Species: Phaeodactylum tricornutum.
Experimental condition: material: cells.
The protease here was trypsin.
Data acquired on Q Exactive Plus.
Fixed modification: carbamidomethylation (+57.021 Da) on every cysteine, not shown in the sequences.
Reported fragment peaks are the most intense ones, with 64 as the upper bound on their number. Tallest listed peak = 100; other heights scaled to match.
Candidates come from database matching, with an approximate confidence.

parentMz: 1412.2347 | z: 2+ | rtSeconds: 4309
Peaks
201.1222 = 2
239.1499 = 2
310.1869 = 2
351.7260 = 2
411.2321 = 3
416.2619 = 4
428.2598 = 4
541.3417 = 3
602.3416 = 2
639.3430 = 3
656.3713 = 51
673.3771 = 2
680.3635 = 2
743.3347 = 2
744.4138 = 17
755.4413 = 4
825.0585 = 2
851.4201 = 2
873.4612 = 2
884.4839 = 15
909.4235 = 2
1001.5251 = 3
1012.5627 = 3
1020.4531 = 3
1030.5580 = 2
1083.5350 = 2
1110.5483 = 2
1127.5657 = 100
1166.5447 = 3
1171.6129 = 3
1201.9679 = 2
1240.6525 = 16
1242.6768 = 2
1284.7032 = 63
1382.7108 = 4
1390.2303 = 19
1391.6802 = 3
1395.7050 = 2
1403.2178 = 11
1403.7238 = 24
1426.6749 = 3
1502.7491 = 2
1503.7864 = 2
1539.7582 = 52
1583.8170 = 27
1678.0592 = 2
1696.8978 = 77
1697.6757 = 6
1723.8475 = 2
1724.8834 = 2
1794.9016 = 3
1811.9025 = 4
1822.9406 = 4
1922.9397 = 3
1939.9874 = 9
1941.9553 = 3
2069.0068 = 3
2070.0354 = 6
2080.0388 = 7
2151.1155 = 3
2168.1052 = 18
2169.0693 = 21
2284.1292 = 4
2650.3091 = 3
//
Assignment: TAVRIN[Deamidated]VEQDLPSDLAVQEAAWGLAR
Assignment confidence: 99%
Mods: deamidation on N6
Elemental formula: C123H199N35O41
Precursor error: -0.5 ppm
Matched intensity: 82%
Cleavages seen: 16 of 25
Protein match: Fructose-bisphosphate aldolase (PTTT1_LOCUS32961, A0A8J9TRB0)
Position in protein: 92-117
Species: Phaeodactylum tricornutum
Measured neutral mass: 2822.455 Da
Order taken from the database: T1-R4, P12-D14, A16-V17, G23-R26
Identified fragments:
b4-NH3 411.2321
y4 416.2619
b4 428.2598
b5 541.3417
y5 602.3416
b6-NH3 639.3430
b6 656.3713
y6 673.3771
y7 744.4138
b7 755.4413
y8 873.4612
b8 884.4839
y9 1001.5251
b10-NH3 1110.5483
b10 1127.5657
y11 1171.6129
b11 1240.6525
y12 1284.7032
y13-NH3 1382.7108
precursor-H2O++ 1403.2178
precursor-NH3++ 1403.7238
b14 1539.7582
y15 1583.8170
y16 1696.8978
y17-NH3 1794.9016
y17 1811.9025
b17 1822.9406
y18-NH3 1922.9397
y18 1939.9874
y19 2069.0068
b19 2080.0388
b20 2151.1155
y20 2168.1052